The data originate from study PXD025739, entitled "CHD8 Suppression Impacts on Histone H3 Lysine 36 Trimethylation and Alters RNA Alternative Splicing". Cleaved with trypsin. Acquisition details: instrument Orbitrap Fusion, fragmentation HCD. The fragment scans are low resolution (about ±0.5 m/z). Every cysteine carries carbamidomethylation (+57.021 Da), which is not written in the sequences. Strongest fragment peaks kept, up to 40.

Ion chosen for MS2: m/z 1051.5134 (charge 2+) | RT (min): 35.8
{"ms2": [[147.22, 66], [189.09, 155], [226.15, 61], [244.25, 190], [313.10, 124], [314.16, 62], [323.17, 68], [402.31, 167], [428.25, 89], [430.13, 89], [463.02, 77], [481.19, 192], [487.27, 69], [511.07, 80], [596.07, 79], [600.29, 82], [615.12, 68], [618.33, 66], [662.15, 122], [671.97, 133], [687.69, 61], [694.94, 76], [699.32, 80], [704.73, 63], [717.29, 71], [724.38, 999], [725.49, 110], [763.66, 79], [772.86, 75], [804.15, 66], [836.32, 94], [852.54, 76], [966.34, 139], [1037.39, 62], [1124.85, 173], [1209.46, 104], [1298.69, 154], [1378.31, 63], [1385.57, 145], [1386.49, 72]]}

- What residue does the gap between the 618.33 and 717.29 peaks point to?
  A residue mass of 99.07, that of valine (V), matches the observed gap of 98.96.

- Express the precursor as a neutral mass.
  2101.012 Da, i.e. (m/z − 1.00728) × 2.

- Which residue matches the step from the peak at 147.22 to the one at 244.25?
  Gap: 97.03 | Match: proline (P) | Residue mass: 97.05

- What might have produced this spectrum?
  MGVSATAVSSSSAGGQPPQSAPK (prob. 0.99)

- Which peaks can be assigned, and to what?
  147.22: y1, 189.09: b2, 226.15: y2-H2O, 244.25: y2, 402.31: y4, 428.25: b5-H2O, 600.29: b7-H2O, 618.33: b7, 699.32: b8-H2O, 717.29: b8, 724.38: y7, 725.49: y7 isotope, 852.54: y8, 1298.69: y14, 1385.57: y15, 1386.49: y15 isotope

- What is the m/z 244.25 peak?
  m/z 244.25 is assigned as y2, that is, the last 2 residues (PK), charge 1+.